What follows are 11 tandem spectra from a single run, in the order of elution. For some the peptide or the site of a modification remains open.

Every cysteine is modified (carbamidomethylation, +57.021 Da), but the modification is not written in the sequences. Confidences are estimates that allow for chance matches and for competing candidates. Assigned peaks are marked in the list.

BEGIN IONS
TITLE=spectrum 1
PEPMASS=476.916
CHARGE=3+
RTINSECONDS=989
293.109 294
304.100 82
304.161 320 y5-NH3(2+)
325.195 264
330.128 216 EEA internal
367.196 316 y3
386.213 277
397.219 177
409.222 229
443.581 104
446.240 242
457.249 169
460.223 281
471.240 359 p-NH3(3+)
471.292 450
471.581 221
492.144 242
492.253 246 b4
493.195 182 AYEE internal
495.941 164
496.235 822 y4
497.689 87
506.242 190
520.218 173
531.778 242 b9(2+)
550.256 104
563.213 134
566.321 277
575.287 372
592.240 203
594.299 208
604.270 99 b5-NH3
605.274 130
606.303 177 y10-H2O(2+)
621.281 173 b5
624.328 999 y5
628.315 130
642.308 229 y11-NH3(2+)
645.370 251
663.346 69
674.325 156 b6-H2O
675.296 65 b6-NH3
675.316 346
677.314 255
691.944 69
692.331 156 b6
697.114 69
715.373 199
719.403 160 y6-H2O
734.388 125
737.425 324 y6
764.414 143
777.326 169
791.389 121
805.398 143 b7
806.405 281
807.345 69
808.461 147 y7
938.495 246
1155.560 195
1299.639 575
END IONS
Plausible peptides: {"KAYEEAIKEGYK": "99%"}
Share of listed intensity explained: 40%
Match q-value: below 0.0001
Protein: S-adenosylmethionine:tRNA ribosyltransferase-isomerase (queA, A5FMM5)
Precursor neutral mass: 1427.726 Da

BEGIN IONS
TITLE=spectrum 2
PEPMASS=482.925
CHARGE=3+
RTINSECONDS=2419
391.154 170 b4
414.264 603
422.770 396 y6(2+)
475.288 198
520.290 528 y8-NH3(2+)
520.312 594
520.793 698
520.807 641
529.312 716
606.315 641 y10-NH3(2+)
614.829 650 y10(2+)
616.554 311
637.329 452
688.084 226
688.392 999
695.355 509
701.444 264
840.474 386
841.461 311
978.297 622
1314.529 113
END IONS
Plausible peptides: {"AFGDPDRFPLRR": "90%"}
Share of listed intensity explained: 24%
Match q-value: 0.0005
Precursor neutral mass: 1445.753 Da

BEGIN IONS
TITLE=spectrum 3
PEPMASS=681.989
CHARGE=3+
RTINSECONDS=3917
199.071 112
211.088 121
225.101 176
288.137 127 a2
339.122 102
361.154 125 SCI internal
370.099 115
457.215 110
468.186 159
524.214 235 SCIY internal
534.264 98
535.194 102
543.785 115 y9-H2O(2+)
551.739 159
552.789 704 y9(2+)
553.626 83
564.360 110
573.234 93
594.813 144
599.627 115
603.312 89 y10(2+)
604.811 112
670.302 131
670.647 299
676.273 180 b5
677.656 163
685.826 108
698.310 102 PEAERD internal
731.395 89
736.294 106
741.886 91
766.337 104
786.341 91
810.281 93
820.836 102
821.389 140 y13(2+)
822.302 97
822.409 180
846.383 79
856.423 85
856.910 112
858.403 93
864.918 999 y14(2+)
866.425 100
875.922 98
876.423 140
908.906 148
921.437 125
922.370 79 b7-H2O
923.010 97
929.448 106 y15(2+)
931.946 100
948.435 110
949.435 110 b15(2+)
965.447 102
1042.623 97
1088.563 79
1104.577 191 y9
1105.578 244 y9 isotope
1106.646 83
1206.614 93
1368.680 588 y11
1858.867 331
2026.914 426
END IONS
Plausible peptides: {"WESCIYTPEAERDFLK": "90%"}
Share of listed intensity explained: 41%
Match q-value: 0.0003
Precursor neutral mass: 2042.945 Da

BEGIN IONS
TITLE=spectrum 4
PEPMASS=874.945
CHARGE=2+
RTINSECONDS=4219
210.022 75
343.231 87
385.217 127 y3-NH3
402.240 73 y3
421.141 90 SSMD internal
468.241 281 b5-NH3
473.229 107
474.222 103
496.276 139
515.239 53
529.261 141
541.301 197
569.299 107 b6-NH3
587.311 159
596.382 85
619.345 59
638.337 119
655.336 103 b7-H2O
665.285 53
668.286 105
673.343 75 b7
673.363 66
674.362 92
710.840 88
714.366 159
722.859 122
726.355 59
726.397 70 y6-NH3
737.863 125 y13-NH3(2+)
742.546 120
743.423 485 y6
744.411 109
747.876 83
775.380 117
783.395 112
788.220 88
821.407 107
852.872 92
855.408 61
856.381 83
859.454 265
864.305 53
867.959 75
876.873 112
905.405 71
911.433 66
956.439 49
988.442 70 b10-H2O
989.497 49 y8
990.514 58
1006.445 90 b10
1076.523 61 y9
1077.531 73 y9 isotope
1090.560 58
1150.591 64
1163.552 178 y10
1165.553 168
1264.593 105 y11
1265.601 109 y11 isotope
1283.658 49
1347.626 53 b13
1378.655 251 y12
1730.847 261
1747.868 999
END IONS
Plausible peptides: {"TGVINTSSMDPMLLNR": "90%"}
Share of listed intensity explained: 32%
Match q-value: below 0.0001
Protein: Type IX secretion system membrane protein, PorP/SprF family (SAMN05444388_102305, A0A1M5IYD3)
Precursor neutral mass: 1747.875 Da

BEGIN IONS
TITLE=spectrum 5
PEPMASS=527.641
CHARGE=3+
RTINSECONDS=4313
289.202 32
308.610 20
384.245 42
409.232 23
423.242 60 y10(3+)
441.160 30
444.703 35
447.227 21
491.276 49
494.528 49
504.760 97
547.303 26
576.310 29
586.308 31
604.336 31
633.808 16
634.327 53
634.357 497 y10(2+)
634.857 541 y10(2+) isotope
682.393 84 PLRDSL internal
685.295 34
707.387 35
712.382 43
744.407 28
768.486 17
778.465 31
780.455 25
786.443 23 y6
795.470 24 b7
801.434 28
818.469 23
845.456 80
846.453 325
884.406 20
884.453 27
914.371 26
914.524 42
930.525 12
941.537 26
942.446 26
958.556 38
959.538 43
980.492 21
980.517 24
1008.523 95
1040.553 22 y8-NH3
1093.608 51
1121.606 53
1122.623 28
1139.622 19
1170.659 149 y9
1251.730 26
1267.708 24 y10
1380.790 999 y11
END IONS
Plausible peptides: {"SIIPLRDSLYYLK": "90%"}
Share of listed intensity explained: 57%
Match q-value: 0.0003
Protein: Magnesium transport protein CorA (corA, A0A1M5M5I4)
Precursor neutral mass: 1579.901 Da

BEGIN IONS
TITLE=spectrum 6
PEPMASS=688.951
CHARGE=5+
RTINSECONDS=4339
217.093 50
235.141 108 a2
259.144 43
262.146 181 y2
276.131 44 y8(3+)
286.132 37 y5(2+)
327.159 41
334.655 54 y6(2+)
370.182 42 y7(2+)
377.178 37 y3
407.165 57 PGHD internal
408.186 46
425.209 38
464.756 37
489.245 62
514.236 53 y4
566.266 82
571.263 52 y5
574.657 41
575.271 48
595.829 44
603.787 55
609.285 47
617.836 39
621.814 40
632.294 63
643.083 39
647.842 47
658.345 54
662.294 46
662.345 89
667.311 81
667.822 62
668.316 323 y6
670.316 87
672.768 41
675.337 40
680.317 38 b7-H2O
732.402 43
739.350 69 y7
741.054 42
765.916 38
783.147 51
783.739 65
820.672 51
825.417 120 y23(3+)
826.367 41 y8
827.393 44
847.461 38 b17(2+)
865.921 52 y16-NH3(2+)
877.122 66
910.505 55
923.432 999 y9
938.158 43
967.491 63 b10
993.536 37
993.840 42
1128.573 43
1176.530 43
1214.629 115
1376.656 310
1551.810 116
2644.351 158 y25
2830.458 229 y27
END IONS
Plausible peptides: {"YVGSGFSVGLQGSVNKIDKYVTFAPSAPGHDSR": "90%"}
Share of listed intensity explained: 52%
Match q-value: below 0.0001
Protein: Cell envelope biogenesis protein OmpA (BKM63_04650, A0A1J7CPQ2)
Precursor neutral mass: 3439.719 Da

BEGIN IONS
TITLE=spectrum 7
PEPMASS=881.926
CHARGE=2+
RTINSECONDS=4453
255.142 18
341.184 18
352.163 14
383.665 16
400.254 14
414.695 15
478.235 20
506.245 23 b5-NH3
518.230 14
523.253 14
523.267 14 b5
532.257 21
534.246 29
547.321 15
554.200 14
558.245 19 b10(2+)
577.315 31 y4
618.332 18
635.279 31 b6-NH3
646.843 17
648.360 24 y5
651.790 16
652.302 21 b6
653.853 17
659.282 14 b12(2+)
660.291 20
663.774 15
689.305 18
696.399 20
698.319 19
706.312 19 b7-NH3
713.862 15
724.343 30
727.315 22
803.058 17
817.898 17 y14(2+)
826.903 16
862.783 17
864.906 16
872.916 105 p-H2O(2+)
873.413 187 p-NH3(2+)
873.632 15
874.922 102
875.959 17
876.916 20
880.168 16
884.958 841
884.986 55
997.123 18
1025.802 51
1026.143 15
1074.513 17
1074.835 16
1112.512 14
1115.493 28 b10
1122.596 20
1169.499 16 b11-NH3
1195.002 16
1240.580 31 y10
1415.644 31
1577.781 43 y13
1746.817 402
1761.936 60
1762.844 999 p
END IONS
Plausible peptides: {"QGSLHEAFNMAMLWK": "99%"}
Share of listed intensity explained: 42%
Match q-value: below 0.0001
Protein: Pyruvate dehydrogenase E1 component subunit alpha (pdhA, A0A1M5GET3)
Precursor neutral mass: 1761.837 Da

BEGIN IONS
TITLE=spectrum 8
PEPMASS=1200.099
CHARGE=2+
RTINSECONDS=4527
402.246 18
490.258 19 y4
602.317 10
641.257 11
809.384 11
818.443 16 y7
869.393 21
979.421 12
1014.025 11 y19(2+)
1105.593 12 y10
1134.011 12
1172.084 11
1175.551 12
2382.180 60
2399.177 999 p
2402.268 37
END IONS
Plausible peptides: {"IGSDFSFNANIGASVTNTLTNQK": "60%"}
Precursor neutral mass: 2398.183 Da

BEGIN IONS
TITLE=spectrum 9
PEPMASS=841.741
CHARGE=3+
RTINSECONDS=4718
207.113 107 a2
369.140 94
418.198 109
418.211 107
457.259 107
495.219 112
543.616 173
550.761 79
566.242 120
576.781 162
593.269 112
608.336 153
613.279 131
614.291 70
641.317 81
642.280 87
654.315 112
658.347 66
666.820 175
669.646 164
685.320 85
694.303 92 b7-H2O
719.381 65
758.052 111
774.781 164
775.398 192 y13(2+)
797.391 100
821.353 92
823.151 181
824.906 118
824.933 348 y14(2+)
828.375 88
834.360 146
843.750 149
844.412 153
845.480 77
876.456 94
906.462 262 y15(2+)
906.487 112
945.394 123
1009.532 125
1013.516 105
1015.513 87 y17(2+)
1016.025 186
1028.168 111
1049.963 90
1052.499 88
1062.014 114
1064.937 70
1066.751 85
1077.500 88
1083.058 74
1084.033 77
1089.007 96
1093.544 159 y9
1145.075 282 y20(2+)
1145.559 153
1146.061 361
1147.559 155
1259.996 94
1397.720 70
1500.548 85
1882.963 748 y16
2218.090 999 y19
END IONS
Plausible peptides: {"SFAGMFAYVSNRVPEISDELYK": "90%"}
Share of listed intensity explained: 34%
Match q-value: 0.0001
Protein: 3-hydroxyacyl-CoA dehydrogenase (SAMN05444388_102309, A0A1M5IZE1)
Precursor neutral mass: 2522.201 Da

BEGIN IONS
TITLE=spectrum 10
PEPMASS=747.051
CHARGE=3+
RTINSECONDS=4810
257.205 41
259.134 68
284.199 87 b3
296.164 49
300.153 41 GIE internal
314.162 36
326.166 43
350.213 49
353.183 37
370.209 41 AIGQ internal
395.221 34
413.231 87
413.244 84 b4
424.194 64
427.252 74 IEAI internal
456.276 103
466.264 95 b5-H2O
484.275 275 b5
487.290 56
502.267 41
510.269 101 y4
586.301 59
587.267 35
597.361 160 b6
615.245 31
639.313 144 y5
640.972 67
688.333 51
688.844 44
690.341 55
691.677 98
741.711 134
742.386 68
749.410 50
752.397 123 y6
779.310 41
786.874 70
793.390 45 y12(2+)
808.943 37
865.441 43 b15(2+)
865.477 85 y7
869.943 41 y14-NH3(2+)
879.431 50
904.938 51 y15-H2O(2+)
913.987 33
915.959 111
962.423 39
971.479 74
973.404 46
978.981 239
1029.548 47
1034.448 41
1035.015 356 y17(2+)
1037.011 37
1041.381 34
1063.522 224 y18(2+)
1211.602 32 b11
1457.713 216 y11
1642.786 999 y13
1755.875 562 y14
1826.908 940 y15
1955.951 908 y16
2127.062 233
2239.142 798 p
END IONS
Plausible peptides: {"LGIEAIGQYEHYLLEYATR": "99%"}
Share of listed intensity explained: 72%
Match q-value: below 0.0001
Precursor neutral mass: 2238.131 Da

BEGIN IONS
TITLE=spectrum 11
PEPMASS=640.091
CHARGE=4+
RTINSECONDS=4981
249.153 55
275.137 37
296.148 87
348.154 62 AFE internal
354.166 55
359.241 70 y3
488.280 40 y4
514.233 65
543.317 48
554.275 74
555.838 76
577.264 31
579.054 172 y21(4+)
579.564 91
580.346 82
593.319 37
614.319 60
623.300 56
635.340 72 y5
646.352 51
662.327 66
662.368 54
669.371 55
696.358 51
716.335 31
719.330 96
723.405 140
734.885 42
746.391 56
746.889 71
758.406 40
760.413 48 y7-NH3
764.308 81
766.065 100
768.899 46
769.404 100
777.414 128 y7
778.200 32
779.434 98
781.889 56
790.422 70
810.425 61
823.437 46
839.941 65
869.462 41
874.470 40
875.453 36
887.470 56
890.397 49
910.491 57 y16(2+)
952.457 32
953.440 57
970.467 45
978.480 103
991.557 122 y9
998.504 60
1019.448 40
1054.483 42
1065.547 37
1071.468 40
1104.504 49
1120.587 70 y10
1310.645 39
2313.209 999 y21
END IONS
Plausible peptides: {"MIPTASHTLEDIKETLAAFEAIR": "90%"}
Share of listed intensity explained: 37%
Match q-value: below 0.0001
Protein: 8-amino-7-oxononanoate synthase (Fjoh_2419, A5FH75)
Precursor neutral mass: 2556.335 Da

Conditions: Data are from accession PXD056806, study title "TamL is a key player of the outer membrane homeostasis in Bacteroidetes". Organism of origin: Flavobacterium johnsoniae. Sample details: medium: CYE medium. The peptides come from proteins digested with trypsin. Recorded on timsTOF Pro.